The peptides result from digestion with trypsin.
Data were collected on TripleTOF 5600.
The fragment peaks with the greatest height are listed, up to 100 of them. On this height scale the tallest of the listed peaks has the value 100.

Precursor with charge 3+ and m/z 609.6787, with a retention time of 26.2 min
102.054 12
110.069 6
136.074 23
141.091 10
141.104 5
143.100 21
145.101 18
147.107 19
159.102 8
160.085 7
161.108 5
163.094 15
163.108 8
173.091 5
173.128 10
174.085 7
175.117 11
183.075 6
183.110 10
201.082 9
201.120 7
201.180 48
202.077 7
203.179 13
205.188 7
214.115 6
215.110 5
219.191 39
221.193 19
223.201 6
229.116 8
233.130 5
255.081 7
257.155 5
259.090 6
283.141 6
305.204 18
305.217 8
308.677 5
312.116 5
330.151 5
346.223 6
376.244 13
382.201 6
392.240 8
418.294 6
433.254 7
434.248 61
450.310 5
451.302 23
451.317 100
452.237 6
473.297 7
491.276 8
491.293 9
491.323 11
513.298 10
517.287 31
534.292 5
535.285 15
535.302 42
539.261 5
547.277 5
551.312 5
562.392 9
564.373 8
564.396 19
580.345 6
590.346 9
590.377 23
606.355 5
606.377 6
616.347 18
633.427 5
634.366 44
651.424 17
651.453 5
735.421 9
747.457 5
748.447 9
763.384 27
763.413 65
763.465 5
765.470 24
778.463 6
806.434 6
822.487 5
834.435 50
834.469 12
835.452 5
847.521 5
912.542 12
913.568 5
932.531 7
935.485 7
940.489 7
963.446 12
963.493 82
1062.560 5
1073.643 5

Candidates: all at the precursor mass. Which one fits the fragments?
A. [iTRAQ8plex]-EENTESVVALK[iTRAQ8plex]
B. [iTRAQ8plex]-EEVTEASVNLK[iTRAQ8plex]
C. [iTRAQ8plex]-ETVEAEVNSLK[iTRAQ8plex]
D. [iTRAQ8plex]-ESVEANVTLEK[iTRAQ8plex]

[iTRAQ8plex]-ETVEAEVNSLK[iTRAQ8plex] (C). Number of matched b and y ions: 3 for A, 5 for B, 11 for C and 2 for D.

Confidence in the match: 99%
Peak labels: 102.05: Imm-E; 173.13: int. TV-CO; 183.11: int. TV-H2O; 201.12: int. TV; 214.12: int. VN; 229.12: int. VE; 434.25: b1; 451.32: y1; 517.29: b2-H2O; 535.30: b2; 564.40: y2; 606.38: a3; 616.35: b3-H2O; 633.43: y3-H2O; 634.37: b3; 651.42: y3; 747.46: y4-H2O; 748.45: y4-NH3; 763.41: b4; 765.47: y4; 834.44: b5; 847.52: y5-NH3; 935.49: a6; 963.49: b6; 1062.56: b7